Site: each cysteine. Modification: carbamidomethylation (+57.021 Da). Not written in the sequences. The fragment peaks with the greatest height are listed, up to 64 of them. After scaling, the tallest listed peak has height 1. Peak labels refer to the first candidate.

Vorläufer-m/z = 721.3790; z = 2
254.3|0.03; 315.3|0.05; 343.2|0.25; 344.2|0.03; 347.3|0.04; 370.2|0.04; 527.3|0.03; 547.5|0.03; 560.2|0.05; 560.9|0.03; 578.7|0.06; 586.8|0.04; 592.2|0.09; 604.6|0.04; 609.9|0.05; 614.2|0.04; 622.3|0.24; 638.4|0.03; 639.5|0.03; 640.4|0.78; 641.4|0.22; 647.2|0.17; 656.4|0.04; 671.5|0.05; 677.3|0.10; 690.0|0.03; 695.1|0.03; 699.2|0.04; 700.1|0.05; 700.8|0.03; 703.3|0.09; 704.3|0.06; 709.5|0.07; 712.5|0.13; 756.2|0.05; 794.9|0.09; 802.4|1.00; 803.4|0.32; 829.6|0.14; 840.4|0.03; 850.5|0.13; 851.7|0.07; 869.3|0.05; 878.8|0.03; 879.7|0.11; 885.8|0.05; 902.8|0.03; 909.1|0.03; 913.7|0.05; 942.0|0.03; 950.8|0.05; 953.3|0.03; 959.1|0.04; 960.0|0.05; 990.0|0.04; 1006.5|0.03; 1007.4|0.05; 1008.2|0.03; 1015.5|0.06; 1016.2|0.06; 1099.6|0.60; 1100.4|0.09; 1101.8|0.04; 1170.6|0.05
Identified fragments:
- y5, 592.2
- y7 +PI, 802.4
- y10 +PSI, 1099.6
- y11 +A, 1170.6
- b4, 343.2
- b6 +PS, 527.3
- b7 +I, 640.4
- b9 +PI, 850.5
- b3-18, 254.3
- b7-18, 622.3
- a4, 315.3
- a8, 709.5
- prec-18^2, 712.5
- b7 M+1, 641.4
- y7 M+1, 803.4
- b9 M+1, 851.7
- y10 M+1, 1100.4
Best hit: GTLAPSIPIWGGSW
Estimated confidence: 0.90
PTMs: none; Mass error: +2.3 ppm; Matched intensity: 63%; Cleavages seen: 5 of 13; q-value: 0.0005; From protein: IgGFc-binding protein (FCGBP, Q9Y6R7); Organism: Homo sapiens

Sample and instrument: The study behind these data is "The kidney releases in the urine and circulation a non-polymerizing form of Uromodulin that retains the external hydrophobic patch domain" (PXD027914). Sample origin: Homo sapiens. The sample: method: Orbitrap Fusion Lumos, chymotrypsin digest, CID. Proteins were digested with chymotrypsin. For these spectra the fragmentation method was CID. Fragment m/z values are accurate only to about 0.5.